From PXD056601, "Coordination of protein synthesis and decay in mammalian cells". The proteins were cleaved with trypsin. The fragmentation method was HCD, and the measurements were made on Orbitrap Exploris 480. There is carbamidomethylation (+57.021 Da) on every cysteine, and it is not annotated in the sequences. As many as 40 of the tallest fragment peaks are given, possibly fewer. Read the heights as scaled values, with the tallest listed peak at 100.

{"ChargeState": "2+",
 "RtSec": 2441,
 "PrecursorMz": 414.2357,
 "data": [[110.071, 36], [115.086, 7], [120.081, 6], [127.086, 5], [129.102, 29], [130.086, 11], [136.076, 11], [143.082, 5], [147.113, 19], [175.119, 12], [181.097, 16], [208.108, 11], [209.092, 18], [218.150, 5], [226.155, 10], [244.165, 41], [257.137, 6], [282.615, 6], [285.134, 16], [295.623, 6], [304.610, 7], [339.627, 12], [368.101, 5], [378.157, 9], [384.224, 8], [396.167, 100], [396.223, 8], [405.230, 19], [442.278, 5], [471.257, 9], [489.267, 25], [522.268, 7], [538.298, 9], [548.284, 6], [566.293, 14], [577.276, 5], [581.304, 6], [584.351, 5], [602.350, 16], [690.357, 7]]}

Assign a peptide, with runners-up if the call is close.
QPLSGTPK [firm]

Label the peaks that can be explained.
147.11  y1
244.17  y2
489.27  y5
602.35  y6
129.10  y1-18
130.09  y1-17
226.16  y2-18
384.22  y4-18
471.26  y5-18
584.35  y6-18
208.11  b2-18
209.09  b2-17
566.29  b6-18
405.23  precursor-18(2+)